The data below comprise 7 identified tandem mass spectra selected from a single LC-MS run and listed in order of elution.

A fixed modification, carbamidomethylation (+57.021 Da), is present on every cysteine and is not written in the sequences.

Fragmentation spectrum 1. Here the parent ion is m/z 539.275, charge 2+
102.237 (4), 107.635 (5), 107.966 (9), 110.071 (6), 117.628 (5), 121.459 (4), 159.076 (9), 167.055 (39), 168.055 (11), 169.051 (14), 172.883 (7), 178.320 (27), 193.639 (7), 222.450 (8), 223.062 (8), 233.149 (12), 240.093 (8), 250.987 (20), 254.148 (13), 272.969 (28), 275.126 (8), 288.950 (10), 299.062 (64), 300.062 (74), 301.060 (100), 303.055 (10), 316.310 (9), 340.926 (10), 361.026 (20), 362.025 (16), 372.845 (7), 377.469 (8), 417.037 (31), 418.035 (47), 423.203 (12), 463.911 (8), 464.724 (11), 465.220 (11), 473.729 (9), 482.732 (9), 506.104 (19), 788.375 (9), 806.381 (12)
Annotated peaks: 233.149 -> y2 +TL; 806.381 -> y7; 159.076 -> b2 +AS; 423.203 -> b8²⁺; 473.729 -> b9²⁺ +T; 788.375 -> y7-H2O; 254.148 -> b3-H2O; 464.724 -> b9-H2O²⁺; 465.220 -> b9-NH3²⁺; 110.071 -> Imm-H
Interpretation: ASIQHHGNTL, probability 90%
Bond coverage: 4 of 9
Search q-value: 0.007

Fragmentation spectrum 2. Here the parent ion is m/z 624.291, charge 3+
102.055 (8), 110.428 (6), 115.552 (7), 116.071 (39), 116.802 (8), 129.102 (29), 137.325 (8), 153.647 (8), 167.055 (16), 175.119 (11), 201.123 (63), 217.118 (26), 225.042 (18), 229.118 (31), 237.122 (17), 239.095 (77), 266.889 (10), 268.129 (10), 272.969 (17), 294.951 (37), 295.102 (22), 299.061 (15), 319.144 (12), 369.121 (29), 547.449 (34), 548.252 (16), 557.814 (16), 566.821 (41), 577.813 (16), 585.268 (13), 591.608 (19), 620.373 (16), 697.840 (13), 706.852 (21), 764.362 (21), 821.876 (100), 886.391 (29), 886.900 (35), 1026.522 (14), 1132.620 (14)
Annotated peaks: 175.119 -> y1 +R; 1026.522 -> y8; 577.813 -> y9²⁺ +K; 706.852 -> y11²⁺ +EE; 764.362 -> y12²⁺ +D; 821.876 -> y13²⁺ +D; 548.252 -> y13³⁺; 886.391 -> y14²⁺ +E; 229.118 -> b2 +VE; 697.840 -> y11-H2O²⁺; 201.123 -> a2; 102.055 -> Imm-E; 886.900 -> y14²⁺ M+1
Interpretation: VEDDEEKCEHQLALR, probability 99%
Bond coverage: 7 of 14
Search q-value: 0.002

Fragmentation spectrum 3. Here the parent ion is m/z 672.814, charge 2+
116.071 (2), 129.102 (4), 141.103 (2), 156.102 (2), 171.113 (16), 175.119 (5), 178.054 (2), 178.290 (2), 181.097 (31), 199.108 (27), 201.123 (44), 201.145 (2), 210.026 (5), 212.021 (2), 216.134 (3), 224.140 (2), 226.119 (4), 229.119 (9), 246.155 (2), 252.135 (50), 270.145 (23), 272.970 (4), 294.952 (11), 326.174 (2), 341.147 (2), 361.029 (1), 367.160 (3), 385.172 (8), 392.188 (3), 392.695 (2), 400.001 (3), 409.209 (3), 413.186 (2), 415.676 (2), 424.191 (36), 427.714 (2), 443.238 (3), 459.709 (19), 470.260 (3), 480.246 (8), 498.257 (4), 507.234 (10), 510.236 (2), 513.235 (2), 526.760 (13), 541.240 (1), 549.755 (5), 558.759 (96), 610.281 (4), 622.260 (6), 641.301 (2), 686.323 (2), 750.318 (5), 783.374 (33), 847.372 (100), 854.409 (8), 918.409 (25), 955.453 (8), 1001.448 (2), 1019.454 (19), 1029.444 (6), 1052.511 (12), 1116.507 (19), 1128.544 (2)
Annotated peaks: 175.119 -> y1 +R; 246.155 -> y2 +A; 507.234 -> y4 +M[Oxidation]N; 622.260 -> y5 +D; 750.318 -> y6 +Q; 847.372 -> y7 +P; 424.191 -> y7²⁺; 918.409 -> y8 +A; 459.709 -> y8²⁺; 1019.454 -> y9 +T; 510.236 -> y9²⁺; 1116.507 -> y10 +P; 558.759 -> y10²⁺; 229.119 -> b2 +DI; 326.174 -> b3 +P; 498.257 -> b5 +TA; 443.238 -> y4-CH4SO; 686.323 -> y6-CH4SO; 783.374 -> y7-CH4SO; 392.188 -> y7-CH4SO²⁺; 415.676 -> y7-NH3²⁺; 854.409 -> y8-CH4SO; 955.453 -> y9-CH4SO; 1001.448 -> y9-H2O; 1052.511 -> y10-CH4SO; 526.760 -> y10-CH4SO²⁺; 549.755 -> y10-H2O²⁺; 409.209 -> b4-H2O; 480.246 -> b5-H2O; 201.123 -> a2; 470.260 -> a5; 171.113 -> int PT-CO; 181.097 -> int PT-H2O; 199.108 -> int PT; 226.119 -> int PQ; 252.135 -> int PTA-H2O; 270.145 -> int PTA; 341.147 -> int PQD; 610.281 -> int PTAPQD
Interpretation: DIPTAPQDM[Oxidation]NAR, probability 99%
Bond coverage: 9 of 11
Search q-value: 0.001
Protein's organism: Xenopus laevis

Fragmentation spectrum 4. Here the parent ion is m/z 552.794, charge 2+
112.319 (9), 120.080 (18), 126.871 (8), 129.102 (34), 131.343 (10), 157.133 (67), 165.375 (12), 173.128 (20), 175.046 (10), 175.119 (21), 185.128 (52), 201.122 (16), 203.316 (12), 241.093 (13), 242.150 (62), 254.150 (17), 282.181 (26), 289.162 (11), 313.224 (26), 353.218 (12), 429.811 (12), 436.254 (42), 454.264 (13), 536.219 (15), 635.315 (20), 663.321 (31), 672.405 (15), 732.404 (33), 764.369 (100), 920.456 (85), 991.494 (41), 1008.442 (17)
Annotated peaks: 175.119 -> y1 +R; 289.162 -> y2 +N; 663.321 -> y5 +STW; 764.369 -> y6 +T; 920.456 -> y8 +GV; 991.494 -> y9 +A; 185.128 -> b2 +IA; 242.150 -> b3 +G; 157.133 -> a2; 173.128 -> int VT-CO; 201.122 -> int VT
Interpretation: IAGVTSTWNR, probability 99%
Bond coverage: 7 of 9
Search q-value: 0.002

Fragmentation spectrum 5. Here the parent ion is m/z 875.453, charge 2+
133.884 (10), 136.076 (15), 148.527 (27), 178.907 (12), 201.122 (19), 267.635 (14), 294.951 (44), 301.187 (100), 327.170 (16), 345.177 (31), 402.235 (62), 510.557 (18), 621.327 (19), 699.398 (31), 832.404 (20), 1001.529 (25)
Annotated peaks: 301.187 -> y3 +PGK; 402.235 -> y4 +T; 699.398 -> y7 +PTV; 1001.529 -> y10 +SSQ; 201.122 -> b2 +IS; 345.177 -> b4 +SG; 621.327 -> b6 +LY; 327.170 -> b4-H2O; 136.076 -> Imm-Y
Interpretation: ISSGLYQSSQPTVTPGK, probability 90%
Bond coverage: 7 of 16
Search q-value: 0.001
Protein's organism: Xenopus laevis

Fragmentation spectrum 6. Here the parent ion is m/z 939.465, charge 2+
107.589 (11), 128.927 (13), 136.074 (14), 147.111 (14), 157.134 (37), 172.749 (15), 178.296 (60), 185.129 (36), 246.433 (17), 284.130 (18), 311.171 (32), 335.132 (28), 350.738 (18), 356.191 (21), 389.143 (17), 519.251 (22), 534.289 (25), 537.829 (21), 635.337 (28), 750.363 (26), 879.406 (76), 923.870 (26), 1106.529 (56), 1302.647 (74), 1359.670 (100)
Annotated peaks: 147.111 -> y1 +K; 534.289 -> y6; 635.337 -> y7 +T; 750.363 -> y8 +D; 879.406 -> y9 +E; 1106.529 -> y11 +NI; 1302.647 -> y13 +PV; 1359.670 -> y14 +G; 185.129 -> b2 +AL; 356.191 -> b4 +GN; 519.251 -> b5 +Y; 157.134 -> a2; 311.171 -> int PVN; 335.132 -> int GNY; 136.074 -> Imm-Y
Interpretation: ALGNYGPVNIEDTTGSAAK, probability 99%
Bond coverage: 10 of 18
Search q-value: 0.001

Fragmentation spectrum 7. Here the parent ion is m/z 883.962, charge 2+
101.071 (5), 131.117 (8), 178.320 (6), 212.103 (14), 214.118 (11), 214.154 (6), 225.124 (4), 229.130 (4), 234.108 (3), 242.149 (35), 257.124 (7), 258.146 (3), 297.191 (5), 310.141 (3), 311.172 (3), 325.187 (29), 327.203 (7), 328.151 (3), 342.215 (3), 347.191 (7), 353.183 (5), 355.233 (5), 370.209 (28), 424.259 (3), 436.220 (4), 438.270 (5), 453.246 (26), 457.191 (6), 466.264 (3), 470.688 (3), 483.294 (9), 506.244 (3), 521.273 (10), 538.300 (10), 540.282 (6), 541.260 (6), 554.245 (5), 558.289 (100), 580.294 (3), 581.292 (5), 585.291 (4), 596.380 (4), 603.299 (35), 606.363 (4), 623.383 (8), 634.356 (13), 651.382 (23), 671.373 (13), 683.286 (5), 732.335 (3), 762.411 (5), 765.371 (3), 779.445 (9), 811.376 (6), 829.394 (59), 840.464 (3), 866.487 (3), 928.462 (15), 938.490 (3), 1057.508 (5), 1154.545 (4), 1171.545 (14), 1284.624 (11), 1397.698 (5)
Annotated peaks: 506.244 -> y4; 603.299 -> y5 +P; 732.335 -> y6 +E; 829.394 -> y7 +P; 928.462 -> y8 +V; 1057.508 -> y9 +E; 1171.545 -> y10 +N; 1284.624 -> y11 +L; 1397.698 -> y12 +L; 242.149 -> b2 +LQ; 370.209 -> b3 +Q; 483.294 -> b4 +L; 596.380 -> b5 +L; 258.146 -> y2-H2O; 585.291 -> y5-H2O; 811.376 -> y7-H2O; 225.124 -> b2-NH3; 353.183 -> b3-NH3; 466.264 -> b4-NH3; 214.154 -> a2; 342.215 -> a3; 310.141 -> int EPT-H2O; 328.151 -> int EPT; 355.233 -> int QLL; 457.191 -> int EPTE; 554.245 -> int PEPTE; 683.286 -> int PEPTEE; 101.071 -> Imm-Q
Interpretation: LQQLLNEVPEPTEEK, probability 99%
Bond coverage: 10 of 14
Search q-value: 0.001

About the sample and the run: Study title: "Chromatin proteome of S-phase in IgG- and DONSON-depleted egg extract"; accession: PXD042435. This sample is of Xenopus laevis origin. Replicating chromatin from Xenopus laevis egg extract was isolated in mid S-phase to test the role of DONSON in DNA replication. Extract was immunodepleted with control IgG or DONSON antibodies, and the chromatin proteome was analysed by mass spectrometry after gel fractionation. Experimental condition: material: egg extract replicating chromatin; fraction: band 10. Proteolysis: trypsin. Instrument = Orbitrap Fusion Lumos.